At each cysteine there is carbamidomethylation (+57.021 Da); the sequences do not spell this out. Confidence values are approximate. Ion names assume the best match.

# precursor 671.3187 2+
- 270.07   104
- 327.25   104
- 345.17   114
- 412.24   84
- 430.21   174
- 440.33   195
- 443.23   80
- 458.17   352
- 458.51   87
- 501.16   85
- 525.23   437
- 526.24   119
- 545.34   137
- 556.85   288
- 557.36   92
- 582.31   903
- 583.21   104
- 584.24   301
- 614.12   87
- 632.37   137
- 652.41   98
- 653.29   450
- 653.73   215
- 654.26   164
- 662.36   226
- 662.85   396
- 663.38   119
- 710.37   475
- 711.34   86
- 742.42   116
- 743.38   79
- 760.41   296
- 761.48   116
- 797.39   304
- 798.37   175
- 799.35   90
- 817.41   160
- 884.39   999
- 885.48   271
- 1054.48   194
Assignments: 525.23 [y5]; 582.31 [y6 +G]; 653.29 [y7 +A]; 710.37 [y8 +G]; 797.39 [y9 +S]; 884.39 [y10 +S]; 1054.48 [y12 +GI]; 584.24 [y13(2+) +L]; 345.17 [b4]; 458.17 [b5 +I]; 545.34 [b6 +S]; 632.37 [b7 +S]; 760.41 [b9 +GA]; 817.41 [b10 +G]; 270.07 [b3-18]; 440.33 [b5-18]; 742.42 [b9-18]; 430.21 [a5]; 327.25 [b4-18 or y7(2+)]; 662.36 [precursor-18(2+)]; 526.24 [y5 M+1]; 583.21 [y6 M+1]; 711.34 [y8 M+1]; 761.48 [b9 M+1]; 798.37 [y9 M+1]; 885.48 [y10 M+1]
Peptide: SSLGISSGAGPSNAH
Certainty: very high
Precursor error: -6.9 ppm
Intensity explained: 78%
Protein match: Uncharacterized protein (AB1Y20_005453, A0AB34J3E4)
Observed mass: 1340.623 Da
Residues the ladder does not order: P11-H15

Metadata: Species of origin: Prymnesium parvum. The sample: strain: 12B1; material: lyophilized cell pellet; extract: tryptic peptides (urea/SDS lysate). The peptides result from digestion with trypsin. Instrument and fragmentation method: Orbitrap Fusion, CID. The fragment scans are low resolution (about ±0.5 m/z).